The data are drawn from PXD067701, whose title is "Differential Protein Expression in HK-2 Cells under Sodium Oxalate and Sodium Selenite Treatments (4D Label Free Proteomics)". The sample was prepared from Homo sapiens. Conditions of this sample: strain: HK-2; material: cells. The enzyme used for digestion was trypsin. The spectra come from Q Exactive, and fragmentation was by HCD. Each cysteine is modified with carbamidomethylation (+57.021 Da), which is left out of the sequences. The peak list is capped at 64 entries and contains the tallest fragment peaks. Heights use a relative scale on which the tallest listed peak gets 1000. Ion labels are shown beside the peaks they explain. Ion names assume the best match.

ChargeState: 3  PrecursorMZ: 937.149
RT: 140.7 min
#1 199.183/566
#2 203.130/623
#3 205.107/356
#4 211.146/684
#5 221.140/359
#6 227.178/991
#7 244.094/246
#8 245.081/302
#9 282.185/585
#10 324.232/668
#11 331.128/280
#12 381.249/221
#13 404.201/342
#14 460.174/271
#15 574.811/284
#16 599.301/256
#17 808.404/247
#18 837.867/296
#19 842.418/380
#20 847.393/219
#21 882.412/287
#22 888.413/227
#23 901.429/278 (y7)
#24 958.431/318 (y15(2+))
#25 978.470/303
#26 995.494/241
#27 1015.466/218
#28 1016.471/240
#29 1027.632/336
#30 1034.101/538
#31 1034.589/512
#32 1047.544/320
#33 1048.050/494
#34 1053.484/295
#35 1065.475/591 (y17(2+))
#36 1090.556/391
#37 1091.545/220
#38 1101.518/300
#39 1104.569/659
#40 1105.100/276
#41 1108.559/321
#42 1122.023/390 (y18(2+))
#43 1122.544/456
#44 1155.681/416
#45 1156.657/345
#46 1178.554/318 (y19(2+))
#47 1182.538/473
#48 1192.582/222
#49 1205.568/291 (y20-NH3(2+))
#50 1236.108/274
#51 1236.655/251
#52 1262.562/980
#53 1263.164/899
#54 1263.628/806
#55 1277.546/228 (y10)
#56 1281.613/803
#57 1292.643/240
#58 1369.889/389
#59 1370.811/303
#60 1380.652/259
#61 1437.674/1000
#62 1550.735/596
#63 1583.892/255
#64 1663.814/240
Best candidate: SVVPALITLLQMEHNFDIMNHACR, 0.90
PTMs: only the fixed ones
Share of listed intensity explained: 9%